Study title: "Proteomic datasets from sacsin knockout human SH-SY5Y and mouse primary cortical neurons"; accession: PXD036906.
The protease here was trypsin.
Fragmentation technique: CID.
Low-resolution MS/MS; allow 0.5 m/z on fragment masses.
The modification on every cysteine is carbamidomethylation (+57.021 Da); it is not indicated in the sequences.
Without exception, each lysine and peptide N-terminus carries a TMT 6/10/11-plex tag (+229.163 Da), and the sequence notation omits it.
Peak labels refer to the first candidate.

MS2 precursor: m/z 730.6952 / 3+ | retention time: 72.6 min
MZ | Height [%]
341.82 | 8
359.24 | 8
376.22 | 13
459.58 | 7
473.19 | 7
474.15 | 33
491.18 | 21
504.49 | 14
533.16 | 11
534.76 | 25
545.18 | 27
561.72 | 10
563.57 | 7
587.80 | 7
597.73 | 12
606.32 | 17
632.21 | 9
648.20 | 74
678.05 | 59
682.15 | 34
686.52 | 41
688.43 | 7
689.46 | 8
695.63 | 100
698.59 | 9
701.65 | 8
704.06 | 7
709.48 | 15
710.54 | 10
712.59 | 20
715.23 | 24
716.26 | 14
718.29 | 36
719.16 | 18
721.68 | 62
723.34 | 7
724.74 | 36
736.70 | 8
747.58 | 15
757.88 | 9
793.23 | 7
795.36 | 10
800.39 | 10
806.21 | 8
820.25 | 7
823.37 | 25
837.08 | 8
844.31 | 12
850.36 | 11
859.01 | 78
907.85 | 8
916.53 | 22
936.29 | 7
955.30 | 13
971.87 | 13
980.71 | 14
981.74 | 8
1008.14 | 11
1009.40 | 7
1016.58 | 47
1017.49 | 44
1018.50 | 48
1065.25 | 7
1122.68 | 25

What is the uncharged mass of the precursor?
The expression (m/z − 1.00728) × 3 evaluates to 2189.064 Da.

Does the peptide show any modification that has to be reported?
No, none to report.

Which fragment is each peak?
{"341.82": "y6++", "473.19": "b2-H2O", "474.15": "y4", "491.18": "b2", "534.76": "y9++", "545.18": "y5", "682.15": "y6", "689.46": "b9-H2O++", "698.59": "b9++", "724.74": "precursor-H2O+++", "795.36": "y7", "823.37": "b11++", "844.31": "b5", "859.01": "b12++", "955.30": "y8"}

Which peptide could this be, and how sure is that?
{"NFPQQYDLCIHAQNGR": 0.99}